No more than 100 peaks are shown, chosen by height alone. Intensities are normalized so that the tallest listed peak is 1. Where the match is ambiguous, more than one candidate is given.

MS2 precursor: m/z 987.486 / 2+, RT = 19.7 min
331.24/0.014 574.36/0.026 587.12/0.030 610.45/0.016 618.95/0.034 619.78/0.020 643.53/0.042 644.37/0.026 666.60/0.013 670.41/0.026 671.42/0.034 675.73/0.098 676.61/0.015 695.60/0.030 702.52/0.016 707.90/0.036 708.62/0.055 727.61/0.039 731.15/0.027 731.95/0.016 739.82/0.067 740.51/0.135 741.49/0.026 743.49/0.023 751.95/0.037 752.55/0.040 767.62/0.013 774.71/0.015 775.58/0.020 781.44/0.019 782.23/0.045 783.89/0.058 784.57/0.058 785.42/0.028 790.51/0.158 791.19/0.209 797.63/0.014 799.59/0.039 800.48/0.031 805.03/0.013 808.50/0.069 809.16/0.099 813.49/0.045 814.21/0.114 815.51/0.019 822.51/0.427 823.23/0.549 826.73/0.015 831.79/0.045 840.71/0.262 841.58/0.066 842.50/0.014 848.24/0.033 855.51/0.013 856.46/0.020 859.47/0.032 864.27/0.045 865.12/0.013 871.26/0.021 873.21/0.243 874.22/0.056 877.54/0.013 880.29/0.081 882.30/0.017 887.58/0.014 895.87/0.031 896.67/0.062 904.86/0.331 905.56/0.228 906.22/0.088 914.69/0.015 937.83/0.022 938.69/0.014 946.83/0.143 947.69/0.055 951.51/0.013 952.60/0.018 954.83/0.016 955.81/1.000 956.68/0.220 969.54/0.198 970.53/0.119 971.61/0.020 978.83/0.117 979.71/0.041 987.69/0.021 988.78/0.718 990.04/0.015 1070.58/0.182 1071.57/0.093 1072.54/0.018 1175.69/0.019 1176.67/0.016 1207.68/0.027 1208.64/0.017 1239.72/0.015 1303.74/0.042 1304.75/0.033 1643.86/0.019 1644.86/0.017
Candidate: SKDPNEKRDHM[Oxidation]VLLEF
Probability: 0.99
Elemental formula: C85H136N24O28S; Theoretical neutral mass: 1972.9677 Da; Explained intensity: 36%; Precursor neutral mass: 1972.957 Da
What each peak is:
b6 671.42
b7 799.59
y13²⁺ 822.51
b14²⁺ 840.71
y14²⁺ 880.29
y7 904.86
b8-H2O 937.83
b8 955.81
b8 isotope 956.68
parent-H2O²⁺ 978.83
b9 1070.58
b9 isotope 1071.57
b10 1207.68
b10 isotope 1208.64

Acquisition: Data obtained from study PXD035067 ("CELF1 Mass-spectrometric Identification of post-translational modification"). Taxon: Homo sapiens. Recorded for this sample: strain: MCF-10A; material: cells, GFP-CELF1 immunoprecipitate gel band; genotype: overexpression of GFP-tagged wild-type CELF1; extract: chymotrypsin digest. The peptides result from digestion with chymotrypsin. Recorded with CID fragmentation (instrument: Orbitrap Fusion Lumos). Expect fragment mass errors of up to 0.5 m/z.